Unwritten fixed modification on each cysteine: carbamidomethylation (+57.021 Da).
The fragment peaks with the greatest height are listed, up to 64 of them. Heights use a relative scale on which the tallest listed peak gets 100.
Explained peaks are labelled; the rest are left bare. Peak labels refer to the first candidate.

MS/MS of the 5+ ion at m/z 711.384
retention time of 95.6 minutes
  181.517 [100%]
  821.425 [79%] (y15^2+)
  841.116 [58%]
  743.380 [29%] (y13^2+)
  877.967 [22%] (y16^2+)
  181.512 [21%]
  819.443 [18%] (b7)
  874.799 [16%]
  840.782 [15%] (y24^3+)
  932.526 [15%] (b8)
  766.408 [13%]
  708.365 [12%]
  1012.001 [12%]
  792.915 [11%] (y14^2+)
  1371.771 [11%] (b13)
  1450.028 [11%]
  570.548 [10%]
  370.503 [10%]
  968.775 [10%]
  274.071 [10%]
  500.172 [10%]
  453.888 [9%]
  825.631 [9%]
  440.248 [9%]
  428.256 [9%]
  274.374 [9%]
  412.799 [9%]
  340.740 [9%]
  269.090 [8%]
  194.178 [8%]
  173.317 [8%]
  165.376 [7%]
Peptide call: VTLLNFMITPAGLADQLLGVAVATERPDLEEQK
Match probability: 90%
Modified residues: none | Cleavages seen: 8 of 32 | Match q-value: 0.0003 | From protein: AAA+ ATPase domain-containing protein (CHLRE_16g685450v5, A0A2K3CUR8) | Residues: 3271-3303

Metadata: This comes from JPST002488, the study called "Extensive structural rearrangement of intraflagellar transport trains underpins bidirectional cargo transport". Source species: Chlamydomonas reinhardtii. Recorded for this sample: strain: CC-4422 (dhc1b-3, mt+); genotype: dhc1b-3 temperature-sensitive dynein-2 heavy chain mutant; material: cilia; treatment: 34 °C for 10 hours, in situ DSSO cross-linking; medium: Tris-acetate-phosphate (TAP); extract: DSSO cross-linked peptides, size exclusion chromatography fraction; fraction: SEC B2. enzyme=trypsin. Acquisition was done on Orbitrap Eclipse.